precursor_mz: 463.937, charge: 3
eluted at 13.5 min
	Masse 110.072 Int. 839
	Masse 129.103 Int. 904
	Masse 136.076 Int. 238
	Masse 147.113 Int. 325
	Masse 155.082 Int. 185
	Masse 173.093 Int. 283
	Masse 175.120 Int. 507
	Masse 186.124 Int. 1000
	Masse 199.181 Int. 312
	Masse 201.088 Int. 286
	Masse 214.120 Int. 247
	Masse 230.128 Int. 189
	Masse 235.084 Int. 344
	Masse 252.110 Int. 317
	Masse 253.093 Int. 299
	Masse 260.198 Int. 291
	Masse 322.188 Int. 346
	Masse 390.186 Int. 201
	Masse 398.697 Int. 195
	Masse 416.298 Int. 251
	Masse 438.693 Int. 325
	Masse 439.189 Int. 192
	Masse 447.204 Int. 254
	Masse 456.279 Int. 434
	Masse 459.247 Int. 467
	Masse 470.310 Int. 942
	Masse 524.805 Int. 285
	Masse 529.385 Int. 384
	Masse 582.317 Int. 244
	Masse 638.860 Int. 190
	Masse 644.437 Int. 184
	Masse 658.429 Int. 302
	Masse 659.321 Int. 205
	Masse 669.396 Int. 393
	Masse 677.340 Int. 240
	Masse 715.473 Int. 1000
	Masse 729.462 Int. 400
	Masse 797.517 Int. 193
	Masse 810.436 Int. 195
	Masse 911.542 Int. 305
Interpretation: ILDHNAQKPVVR (firm)
Modified residues: none; Elemental formula: C61H104N20O17; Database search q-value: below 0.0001
Interpreted peaks: {"175.12": "y1", "470.31": "y4", "911.54": "y8", "456.28": "y8²⁺", "524.81": "y9²⁺", "582.32": "y10²⁺", "638.86": "y11²⁺", "199.18": "a2", "110.07": "imm(H)"}

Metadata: Enzymatic digestion was performed using trypsin. Fragmentation = HCD.